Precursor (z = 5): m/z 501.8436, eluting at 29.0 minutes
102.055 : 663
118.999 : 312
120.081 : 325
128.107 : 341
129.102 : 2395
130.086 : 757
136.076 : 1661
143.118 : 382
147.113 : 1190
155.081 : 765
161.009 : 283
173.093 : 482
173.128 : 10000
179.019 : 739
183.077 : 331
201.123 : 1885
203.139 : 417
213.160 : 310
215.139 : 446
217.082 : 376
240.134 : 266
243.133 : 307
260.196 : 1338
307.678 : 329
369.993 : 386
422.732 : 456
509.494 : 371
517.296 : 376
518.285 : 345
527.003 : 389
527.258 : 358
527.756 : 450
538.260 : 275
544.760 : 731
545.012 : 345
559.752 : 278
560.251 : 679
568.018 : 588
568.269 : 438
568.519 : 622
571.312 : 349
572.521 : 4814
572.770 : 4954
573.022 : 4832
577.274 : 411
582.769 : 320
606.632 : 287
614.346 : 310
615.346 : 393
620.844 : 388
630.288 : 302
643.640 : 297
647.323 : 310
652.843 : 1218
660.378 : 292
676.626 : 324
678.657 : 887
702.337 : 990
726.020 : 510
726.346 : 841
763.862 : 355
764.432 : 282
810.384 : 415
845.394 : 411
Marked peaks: 147.113 y1, 260.196 y2, 518.285 y4, 647.323 y5, 810.384 y6, 527.258 y8²⁺, 763.862 y12²⁺, 845.394 y13²⁺, 606.632 y14³⁺, 678.657 y16³⁺, 702.337 y17³⁺, 726.020 y18³⁺, 201.123 b2, 129.102 y1-H2O, 130.086 y1-NH3, 582.769 y9-H2O²⁺, 173.128 a2, 102.055 immonium E, 136.076 immonium Y, 527.756 y8²⁺ 13C
ID: SLEAASEKYSEKEDKYEEEIK
Conf.: secure
Modified residues: none | Chemical formula: C108H169N25O43 | Calculated monoisotopic mass: 2504.1806 Da | Intensity explained: 44% | Backbone bonds with an ion: 13 of 20 | Precursor neutral mass: 2504.182 Da

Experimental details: This sample is of Homo sapiens origin. Conditions of this sample: strain: HUVEC; material: endothelial cell lysate immunoprecipitate; genotype: p130Cas 15F mutant overexpression; treatment: VEGF; time: 10 min; extract: p130Cas IP; method: nanoLC-MS/MS Q Exactive, label-free DDA. Enzyme used for proteolysis: trypsin. Fragmentation | HCD.